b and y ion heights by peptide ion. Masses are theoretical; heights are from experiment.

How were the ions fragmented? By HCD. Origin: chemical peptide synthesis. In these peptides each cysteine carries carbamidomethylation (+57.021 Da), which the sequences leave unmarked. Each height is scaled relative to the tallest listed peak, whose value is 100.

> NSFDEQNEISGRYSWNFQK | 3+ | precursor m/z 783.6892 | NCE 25
147.113	5	y1+
202.082	26	b2+
275.171	4	y2+
349.151	15	b3+
422.240	5	y3+
464.178	3	b4+
536.283	2	y4+
564.783	1	y8++
593.220	3	b5+
593.294	8	y9++
636.810	26	y10++
693.352	13	y11++
721.279	2	b6+
722.362	3	y5+
757.873	8	y12++
809.394	2	y6+
814.894	30	y13++
878.924	29	y14++
943.445	40	y15++
964.364	1	b8+
972.457	3	y7+
1000.958	100	y16++
1074.493	68	y17++
1118.009	9	y18++
1185.580	2	y9+
1272.612	3	y10+

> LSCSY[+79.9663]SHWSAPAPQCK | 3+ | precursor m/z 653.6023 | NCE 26
147.113	8	y1+
201.123	27	b2+
307.143	8	y2+
350.676	15	y6++
361.154	2	b3+
532.255	33	y4+
634.796	5	y11++
700.345	52	y6+
756.310	12	y12++
771.382	14	y7+
799.827	53	y13++
858.414	17	y8+
879.842	78	y14++
906.847	11	b15++
923.358	100	y15++
1044.493	7	y9+

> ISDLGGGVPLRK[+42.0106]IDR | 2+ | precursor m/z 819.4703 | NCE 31
175.119	34	y1+
201.123	3	b2+
290.146	1	y2+
316.150	11	b3+
470.290	4	y7++
573.336	1	y4+
576.846	2	y10++
600.299	2	b7+
605.357	5	y11++
661.899	100	y12++
699.367	3	b8+
719.412	6	y13++
762.928	4	y14++
939.573	1	y7+
1209.706	1	y11+
1348.795	1	b13+
1463.822	26	b14+